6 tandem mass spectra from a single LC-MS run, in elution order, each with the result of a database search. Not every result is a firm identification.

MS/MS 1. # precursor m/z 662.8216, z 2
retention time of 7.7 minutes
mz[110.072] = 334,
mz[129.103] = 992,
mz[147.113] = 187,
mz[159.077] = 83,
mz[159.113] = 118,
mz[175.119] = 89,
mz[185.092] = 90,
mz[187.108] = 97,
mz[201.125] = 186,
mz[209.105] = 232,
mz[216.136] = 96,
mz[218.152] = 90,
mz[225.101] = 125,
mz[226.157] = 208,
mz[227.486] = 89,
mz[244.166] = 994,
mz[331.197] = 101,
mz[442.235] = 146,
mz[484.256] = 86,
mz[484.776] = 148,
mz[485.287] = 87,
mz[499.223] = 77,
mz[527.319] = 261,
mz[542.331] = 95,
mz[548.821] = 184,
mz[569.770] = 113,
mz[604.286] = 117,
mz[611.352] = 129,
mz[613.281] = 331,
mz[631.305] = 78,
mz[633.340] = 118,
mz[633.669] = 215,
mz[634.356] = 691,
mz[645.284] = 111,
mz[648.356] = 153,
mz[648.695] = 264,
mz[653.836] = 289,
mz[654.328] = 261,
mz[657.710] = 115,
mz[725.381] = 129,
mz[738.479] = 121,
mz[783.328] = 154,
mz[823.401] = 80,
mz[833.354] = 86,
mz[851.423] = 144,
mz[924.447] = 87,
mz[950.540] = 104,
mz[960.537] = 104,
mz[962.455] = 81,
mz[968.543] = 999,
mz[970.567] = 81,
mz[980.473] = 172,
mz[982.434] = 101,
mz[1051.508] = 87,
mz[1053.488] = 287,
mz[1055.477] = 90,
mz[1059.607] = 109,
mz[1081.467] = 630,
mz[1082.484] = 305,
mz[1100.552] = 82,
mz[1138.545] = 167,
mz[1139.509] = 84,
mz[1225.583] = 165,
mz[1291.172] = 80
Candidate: VSSAEGAAKEEPK with a sodium ion in place of a proton (+21.982 Da); the site is not settled
Confidence: 90%
Measured neutral mass: 1323.629 Da
Fragment assignments: {"147.113": "y1 +K", "244.166": "y2 +P", "851.423": "y8", "980.473": "y9 +E", "1051.508": "y10 +A", "1138.545": "y11 +S", "569.770": "y11++", "1225.583": "y12 +S", "613.281": "y12++", "187.108": "b2 +VS", "1081.467": "b11", "129.103": "y1-H2O", "226.157": "y2-H2O", "962.455": "y9-H2O", "604.286": "y12-H2O++", "159.113": "a2", "1053.488": "a11"}

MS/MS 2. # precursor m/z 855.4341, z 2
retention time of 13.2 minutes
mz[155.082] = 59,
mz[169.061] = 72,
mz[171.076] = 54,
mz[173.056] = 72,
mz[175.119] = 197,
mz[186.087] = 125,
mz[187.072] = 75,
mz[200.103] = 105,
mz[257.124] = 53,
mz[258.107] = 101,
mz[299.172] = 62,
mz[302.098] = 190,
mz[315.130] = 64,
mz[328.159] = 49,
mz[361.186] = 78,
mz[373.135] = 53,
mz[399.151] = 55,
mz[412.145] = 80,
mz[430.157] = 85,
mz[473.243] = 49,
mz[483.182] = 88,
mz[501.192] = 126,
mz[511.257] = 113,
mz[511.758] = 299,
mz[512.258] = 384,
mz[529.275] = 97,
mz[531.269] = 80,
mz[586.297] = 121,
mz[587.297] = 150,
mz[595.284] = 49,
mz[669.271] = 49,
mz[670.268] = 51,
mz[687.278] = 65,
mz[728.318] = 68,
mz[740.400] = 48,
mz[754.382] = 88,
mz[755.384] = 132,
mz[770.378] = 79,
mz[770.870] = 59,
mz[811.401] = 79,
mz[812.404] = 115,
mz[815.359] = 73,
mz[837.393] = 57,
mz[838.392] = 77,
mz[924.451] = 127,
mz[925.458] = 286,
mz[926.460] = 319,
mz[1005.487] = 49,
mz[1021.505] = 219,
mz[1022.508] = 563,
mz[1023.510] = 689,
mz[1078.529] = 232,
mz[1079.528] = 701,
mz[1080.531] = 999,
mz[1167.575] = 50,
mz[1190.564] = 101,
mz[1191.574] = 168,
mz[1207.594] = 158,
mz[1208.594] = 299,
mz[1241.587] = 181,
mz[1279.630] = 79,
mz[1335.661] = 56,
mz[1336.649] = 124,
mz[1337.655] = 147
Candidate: DAGKAMLQGGPPGPAGER selected as M+1
Confidence: 65%
Measured neutral mass: 1708.854 Da (M+1 peak)
Fragment assignments: {"175.119": "y1 +R", "361.186": "y3 +GE", "529.275": "y5 +PA", "586.297": "y6 +G", "1022.508": "y11", "511.758": "y11++", "1337.655": "y14 +AML", "187.072": "b2 +DA", "511.257": "y5-H2O", "1005.487": "y11-NH3", "169.061": "b2-H2O", "512.258": "y11++ isotope", "587.297": "y6 isotope", "1023.510": "y11 isotope"}

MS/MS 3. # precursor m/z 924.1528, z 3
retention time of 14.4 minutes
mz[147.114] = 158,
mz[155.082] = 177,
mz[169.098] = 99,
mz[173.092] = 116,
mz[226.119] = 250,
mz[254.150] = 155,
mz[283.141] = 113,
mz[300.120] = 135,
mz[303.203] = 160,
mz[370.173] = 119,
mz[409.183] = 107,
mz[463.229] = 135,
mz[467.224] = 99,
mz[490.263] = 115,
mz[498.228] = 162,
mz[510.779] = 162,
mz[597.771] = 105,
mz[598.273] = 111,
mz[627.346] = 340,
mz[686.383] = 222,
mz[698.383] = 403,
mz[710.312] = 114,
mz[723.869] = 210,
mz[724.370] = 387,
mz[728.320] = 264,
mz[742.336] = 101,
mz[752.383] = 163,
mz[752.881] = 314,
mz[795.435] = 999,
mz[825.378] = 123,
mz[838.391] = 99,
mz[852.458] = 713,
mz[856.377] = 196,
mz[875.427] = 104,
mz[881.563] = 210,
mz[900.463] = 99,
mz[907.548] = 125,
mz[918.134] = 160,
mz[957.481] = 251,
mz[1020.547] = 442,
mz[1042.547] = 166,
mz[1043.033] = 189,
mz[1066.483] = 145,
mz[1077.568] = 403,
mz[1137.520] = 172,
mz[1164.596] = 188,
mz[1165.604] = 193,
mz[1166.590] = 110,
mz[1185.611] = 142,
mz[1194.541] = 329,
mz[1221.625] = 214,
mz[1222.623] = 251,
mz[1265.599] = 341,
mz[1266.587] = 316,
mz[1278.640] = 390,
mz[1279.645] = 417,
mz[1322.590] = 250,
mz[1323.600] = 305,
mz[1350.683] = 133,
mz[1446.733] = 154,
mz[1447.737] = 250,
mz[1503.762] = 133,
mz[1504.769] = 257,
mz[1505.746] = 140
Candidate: ATVQGTQHVFQHAVHQEGKPVTNQK selected as M+1
Confidence: 85%
Modified residues: none
Elemental formula: C120H189N39O37
Calculated monoisotopic mass: 2768.4107 Da
From protein: Bleomycin hydrolase (BLMH, A0AAA9S1Z8)
Measured neutral mass: 2769.437 Da (M+1 peak)
Fragment assignments: {"147.114": "y1 +K", "490.263": "y4 +TNQ", "686.383": "y6 +PV", "1042.547": "y18++", "1185.611": "y21++ +GTQ", "173.092": "b2 +AT", "1504.769": "b14", "752.881": "b14++", "155.082": "b2-H2O", "254.150": "b3-H2O", "918.134": "prec-NH3+++"}

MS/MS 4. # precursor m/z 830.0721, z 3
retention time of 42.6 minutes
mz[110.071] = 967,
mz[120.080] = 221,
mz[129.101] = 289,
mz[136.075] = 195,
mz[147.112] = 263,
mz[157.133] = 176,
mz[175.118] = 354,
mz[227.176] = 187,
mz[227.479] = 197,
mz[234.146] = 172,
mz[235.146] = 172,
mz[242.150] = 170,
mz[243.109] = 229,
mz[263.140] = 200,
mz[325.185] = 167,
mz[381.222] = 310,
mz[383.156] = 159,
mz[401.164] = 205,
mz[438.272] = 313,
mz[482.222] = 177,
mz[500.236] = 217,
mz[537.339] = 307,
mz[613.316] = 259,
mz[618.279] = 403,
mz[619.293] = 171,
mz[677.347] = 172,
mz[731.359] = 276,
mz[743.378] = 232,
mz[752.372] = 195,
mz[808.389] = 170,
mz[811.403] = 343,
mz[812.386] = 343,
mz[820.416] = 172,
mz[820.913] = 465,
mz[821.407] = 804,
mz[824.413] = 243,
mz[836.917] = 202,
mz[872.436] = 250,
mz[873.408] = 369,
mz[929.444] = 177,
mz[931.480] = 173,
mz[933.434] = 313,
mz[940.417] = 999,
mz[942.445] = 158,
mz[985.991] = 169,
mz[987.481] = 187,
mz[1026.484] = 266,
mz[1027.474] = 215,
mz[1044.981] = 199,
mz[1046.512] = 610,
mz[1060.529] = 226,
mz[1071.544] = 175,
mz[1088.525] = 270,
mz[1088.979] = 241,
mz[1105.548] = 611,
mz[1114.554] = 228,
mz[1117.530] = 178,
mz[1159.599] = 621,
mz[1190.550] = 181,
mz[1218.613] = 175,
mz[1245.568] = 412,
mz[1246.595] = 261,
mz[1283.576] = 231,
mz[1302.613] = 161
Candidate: ERPTYPELMQHPFFTLHESK selected as M+1
Confidence: 40%
Not ruled out: ERPTYPELMQ(deam)HPFFTLHESK - 10%; ALQSGQC(cam)AGAALDVFTEEPPRDR - 5%
Measured neutral mass: 2487.194 Da (M+1 peak)
Fragment assignments (top candidate): {"147.112": "y1 +K", "234.146": "y2 +S", "1105.548": "y9", "872.436": "y14++", "873.408": "b7", "1117.530": "b9 +LM", "129.101": "y1-H2O", "1088.525": "y9-NH3", "731.359": "b12-H2O++", "929.444": "b15-NH3++", "985.991": "b16-NH3++", "110.071": "Imm-H", "120.080": "Imm-F", "136.075": "Imm-Y"}

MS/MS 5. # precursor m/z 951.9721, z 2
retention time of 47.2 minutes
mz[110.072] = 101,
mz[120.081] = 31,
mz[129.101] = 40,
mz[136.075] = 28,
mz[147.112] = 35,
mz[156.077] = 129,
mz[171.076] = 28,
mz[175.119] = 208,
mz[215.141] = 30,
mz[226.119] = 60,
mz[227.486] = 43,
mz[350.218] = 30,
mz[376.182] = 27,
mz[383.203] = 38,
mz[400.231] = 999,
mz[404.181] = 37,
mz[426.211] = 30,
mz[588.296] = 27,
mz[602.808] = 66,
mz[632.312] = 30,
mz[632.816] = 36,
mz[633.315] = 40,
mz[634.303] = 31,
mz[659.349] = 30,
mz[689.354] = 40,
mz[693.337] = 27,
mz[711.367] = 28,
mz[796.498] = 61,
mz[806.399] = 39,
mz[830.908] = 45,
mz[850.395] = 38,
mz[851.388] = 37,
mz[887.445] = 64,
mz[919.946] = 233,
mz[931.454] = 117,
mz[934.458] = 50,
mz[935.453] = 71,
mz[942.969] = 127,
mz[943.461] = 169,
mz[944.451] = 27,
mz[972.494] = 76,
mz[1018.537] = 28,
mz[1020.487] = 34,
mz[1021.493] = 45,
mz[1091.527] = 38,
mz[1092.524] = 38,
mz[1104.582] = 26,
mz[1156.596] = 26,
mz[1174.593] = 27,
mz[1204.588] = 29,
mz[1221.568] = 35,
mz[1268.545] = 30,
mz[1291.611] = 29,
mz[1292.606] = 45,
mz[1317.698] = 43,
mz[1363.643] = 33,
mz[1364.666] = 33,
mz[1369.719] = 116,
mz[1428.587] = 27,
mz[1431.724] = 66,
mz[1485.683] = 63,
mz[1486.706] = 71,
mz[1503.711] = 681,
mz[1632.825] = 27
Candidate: no confident match
Measured neutral mass: 1901.930 Da

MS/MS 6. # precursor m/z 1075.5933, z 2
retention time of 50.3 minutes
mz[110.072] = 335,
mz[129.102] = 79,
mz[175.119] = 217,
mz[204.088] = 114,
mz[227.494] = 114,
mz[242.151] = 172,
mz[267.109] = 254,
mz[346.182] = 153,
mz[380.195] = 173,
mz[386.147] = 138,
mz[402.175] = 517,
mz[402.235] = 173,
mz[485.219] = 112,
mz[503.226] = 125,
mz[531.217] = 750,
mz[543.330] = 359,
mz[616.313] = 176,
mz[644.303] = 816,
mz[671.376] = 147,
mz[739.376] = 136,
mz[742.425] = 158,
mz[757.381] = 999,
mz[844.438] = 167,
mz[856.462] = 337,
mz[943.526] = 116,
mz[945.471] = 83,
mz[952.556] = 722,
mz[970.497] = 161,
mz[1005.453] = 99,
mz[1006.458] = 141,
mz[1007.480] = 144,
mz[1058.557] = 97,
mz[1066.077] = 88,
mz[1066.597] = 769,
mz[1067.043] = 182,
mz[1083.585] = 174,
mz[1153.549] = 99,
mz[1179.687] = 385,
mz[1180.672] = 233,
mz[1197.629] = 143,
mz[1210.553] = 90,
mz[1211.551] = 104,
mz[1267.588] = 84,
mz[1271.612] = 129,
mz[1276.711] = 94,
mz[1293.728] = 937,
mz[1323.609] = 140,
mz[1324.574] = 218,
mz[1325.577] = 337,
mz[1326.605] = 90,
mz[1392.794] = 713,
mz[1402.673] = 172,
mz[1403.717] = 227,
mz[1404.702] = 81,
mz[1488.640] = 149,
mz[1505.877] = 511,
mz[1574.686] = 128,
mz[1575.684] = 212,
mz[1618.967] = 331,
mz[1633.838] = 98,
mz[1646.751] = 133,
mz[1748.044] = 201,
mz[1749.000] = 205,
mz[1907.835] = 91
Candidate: TYHELLVNLNPIAQPLASR selected as M+1
Confidence: 99%
Modified residues: none
Elemental formula: C97H157N27O28
Calculated monoisotopic mass: 2148.1691 Da
From protein: H/ACA ribonucleoprotein complex subunit 2 (NHP2, Q5E950)
Measured neutral mass: 2149.172 Da (M+1 peak)
Fragment assignments: {"175.119": "y1 +R", "543.330": "y5", "671.376": "y6 +Q", "742.425": "y7 +A", "952.556": "y9 +PI", "1066.597": "y10 +N", "1179.687": "y11 +L", "1293.728": "y12 +N", "1392.794": "y13 +V", "1505.877": "y14 +L", "1618.967": "y15 +L", "402.175": "b3 +TYH", "531.217": "b4 +E", "644.303": "b5 +L", "757.381": "b6 +L", "856.462": "b7 +V", "970.497": "b8 +N", "1083.585": "b9 +L", "1197.629": "b10 +N", "1276.711": "y12-NH3", "739.376": "b6-H2O", "503.226": "a4", "616.313": "a5", "1066.077": "prec-H2O++", "267.109": "internal HE", "380.195": "internal HEL", "110.072": "Imm-H"}

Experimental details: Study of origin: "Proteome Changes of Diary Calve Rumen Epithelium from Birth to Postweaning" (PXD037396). The specimen is from Bos taurus. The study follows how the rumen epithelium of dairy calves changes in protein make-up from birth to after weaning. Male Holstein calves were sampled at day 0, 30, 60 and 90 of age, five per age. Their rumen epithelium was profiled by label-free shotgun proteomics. The digestion used trypsin. The measurements used Q Exactive HF as the mass spectrometer and HCD for fragmentation.